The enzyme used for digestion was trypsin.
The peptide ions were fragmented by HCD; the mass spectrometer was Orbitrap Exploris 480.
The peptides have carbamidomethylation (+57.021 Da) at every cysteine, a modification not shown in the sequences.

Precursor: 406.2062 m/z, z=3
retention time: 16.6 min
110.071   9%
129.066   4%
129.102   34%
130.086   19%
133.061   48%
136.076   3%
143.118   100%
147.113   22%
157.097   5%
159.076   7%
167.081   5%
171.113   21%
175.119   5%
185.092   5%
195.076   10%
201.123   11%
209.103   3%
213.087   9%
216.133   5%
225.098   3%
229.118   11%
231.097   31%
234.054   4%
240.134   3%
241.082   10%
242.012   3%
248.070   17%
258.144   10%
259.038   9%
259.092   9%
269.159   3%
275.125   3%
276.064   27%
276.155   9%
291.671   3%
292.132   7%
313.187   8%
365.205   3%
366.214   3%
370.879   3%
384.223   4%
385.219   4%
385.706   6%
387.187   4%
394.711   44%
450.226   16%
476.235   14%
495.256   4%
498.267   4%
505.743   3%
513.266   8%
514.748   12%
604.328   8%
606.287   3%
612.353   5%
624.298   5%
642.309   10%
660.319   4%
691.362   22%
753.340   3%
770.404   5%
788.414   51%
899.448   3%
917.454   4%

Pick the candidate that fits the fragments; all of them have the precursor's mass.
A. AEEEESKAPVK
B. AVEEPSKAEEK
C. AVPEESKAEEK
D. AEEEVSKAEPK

B. A count of matched b and y ions gives 1 for A, 9 for B, 6 for C and 2 for D.

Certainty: 99%
Annotation:
ion	m/z
y1-18	129.102
y1-17	130.086
a2	143.118
y1	147.113
int(PS-28)	157.097
int(PS-18)	167.081
b2	171.113
int(PS)	185.092
int(VE-28)	201.123
int(SK)	216.133
int(VE)	229.118
int(EE-28)	231.097
int(EE-18)	241.082
y2-18	258.144
int(EE)	259.092
y2	276.155
int(PSK)	313.187
int(PSKA)	384.223
y7-18(2+)	385.706
y3-18	387.187
y7(2+)	394.711
y8-18(2+)	450.226
y4	476.235
int(PSKAE)	513.266
y9-18(2+)	514.748
y5	604.328
int(PSKAEE)	642.309
y6	691.362
y7-18	770.404
y7	788.414
y8-18	899.448
y8	917.454